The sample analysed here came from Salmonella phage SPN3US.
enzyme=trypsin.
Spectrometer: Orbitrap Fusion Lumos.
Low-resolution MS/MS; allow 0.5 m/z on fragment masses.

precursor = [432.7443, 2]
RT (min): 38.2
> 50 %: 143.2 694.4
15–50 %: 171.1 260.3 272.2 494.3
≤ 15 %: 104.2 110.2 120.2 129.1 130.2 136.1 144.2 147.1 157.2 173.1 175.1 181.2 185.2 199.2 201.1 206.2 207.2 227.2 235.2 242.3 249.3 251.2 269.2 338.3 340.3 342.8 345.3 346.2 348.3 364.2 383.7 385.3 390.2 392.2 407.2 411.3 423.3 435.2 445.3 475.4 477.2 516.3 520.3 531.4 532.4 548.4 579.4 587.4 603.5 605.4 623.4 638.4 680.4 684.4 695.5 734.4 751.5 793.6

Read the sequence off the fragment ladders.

Precursor record: m/z 432.7443 | charge 2+ | neutral mass 863.474 Da.

With water plus a proton (19.018) as the starting point, the y ladder from the C-terminus reads:
y1 147.1: +128.1 = K/Q
y2 260.3: +113.2 = L/I
y3 423.3: +163.0 = Y
y4 494.3: +71.0 = A
y5 623.4: +129.1 = E
y6 694.4: +71.0 = A
y7 793.6: +99.2 = V
Taking the last y ion from MH+ leaves 70.9 = A

Matched peptide: AVAEAYLK. Calculated mass: 863.475 Da. The steps do not tell L from I or K from Q, so the letters chosen there are not shown by the ladders.

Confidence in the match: very strong
Peak labels:
m/z 147.1: y1
m/z 260.3: y2
m/z 423.3: y3
m/z 494.3: y4
m/z 623.4: y5
m/z 694.4: y6
m/z 793.6: y7
m/z 171.1: b2
m/z 129.1: y1-H2O
m/z 587.4: b6-H2O
m/z 143.2: a2
m/z 136.1: imm Y
m/z 695.5: y6 iso1